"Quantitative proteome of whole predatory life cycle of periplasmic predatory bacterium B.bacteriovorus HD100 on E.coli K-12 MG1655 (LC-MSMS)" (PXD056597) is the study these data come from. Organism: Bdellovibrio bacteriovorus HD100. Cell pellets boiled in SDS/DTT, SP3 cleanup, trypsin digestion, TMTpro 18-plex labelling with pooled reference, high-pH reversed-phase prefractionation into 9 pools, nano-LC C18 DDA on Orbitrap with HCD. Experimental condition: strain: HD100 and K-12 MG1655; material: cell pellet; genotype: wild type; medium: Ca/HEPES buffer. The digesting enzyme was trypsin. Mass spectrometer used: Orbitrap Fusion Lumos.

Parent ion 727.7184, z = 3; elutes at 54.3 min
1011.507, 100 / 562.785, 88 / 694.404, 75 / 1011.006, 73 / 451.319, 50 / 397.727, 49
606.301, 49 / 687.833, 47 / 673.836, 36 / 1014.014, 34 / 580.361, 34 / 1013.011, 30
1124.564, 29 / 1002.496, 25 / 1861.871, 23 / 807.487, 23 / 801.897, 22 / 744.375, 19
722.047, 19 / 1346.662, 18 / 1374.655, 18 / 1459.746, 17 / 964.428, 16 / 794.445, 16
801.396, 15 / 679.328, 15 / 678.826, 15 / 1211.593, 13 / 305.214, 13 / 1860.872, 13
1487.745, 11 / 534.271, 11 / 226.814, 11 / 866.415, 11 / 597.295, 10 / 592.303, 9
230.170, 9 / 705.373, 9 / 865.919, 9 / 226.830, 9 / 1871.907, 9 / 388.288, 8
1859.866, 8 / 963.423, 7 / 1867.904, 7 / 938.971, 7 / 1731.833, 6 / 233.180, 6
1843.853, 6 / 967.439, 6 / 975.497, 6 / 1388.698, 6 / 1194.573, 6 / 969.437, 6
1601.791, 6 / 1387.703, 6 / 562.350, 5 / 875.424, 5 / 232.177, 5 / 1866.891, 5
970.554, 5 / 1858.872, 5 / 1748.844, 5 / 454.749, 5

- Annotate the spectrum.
  y1 +K[TMTpro] = 451.32, y2 +E = 580.36, y3 +N = 694.40, y4 +I = 807.49, y5 +Y = 970.55, y9 = 1387.70, b4 = 794.45, b4++ = 397.73, b5++ +N = 454.75, b7 +TD = 1124.56, b7++ = 562.79, b8 +S = 1211.59, b8++ = 606.30, b9 +Y = 1374.66, b9++ = 687.83, b10 +I = 1487.75, b10++ = 744.38, b11 +N = 1601.79, b11++ = 801.40, b12++ +E = 865.92, y2-H2O = 562.35, b8-NH3 = 1194.57, b8-H2O++ = 597.30, b9-H2O++ = 678.83, a9 = 1346.66, a10 = 1459.75, precursor-NH3+++ = 722.05, whole tag = 305.21, b9-H2O++ M+1 = 679.33, b11++ M+1 = 801.90, b12++ M+1 = 866.42, y9 M+1 = 1388.70

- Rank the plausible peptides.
  [TMTpro]-FRADNTDSYINEK[TMTpro] (99%)

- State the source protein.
  Glycine--tRNA ligase (glyQS, Q6MNT9), residues 100 to 112.

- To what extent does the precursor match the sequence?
  From the calculated m/z, 727.7192, an error of -1.2 ppm follows.